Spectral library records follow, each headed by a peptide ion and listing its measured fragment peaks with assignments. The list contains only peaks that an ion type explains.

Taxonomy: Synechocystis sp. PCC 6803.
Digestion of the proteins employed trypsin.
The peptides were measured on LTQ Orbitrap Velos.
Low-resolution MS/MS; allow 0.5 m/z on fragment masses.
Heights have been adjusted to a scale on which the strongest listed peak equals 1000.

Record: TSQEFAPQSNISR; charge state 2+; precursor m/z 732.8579
262.34; 27 "y2" / 446.32; 53 "b4" / 447.40; 17 "b4 isotope" / 489.31; 50 "y4" / 501.40; 25 "y9-H2O++" / 575.35; 71 "b5-H2O" / 593.28; 117 "b5" / 639.02; 148 "y11++" / 646.31; 185 "b6-H2O" / 664.29; 309 "b6"
665.28; 79 "b6 isotope" / 723.59; 106 "prec-H2O++" / 801.43; 1000 "y7" / 802.42; 329 "y7 isotope" / 872.48; 328 "y8" / 873.46; 148 "y8 isotope" / 976.53; 20 "b9" / 1019.52; 145 "y9" / 1020.56; 73 "y9 isotope" / 1148.57; 78 "y10"
1149.63; 34 "y10 isotope" / 1203.59; 32 "b11" / 1204.58; 25 "b11 isotope"
Confidence: 99%

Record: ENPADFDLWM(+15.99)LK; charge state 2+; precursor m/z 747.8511
412.32; 22 "b4" / 509.16; 111 "b5-H2O" / 527.22; 20 "b5" / 593.43; 119 "y4" / 594.27; 34 "y4 isotope" / 626.54; 1000 "y10++" / 656.30; 35 "b6-H2O" / 706.57; 92 "y5" / 821.43; 152 "y6" / 822.43; 57 "y6 isotope"
884.43; 49 "b8-H2O" / 885.47; 54 "b8-NH3" / 902.37; 37 "b8" / 968.49; 204 "y7" / 969.59; 65 "y7 isotope" / 1070.59; 53 "b9-H2O" / 1083.49; 102 "y8" / 1084.49; 58 "y8 isotope" / 1088.49; 39 "b9" / 1217.56; 21 "b10-H2O"
1251.58; 127 "y10" / 1252.67; 63 "y10 isotope" / 1330.60; 17 "b11-H2O"
Confidence: 99%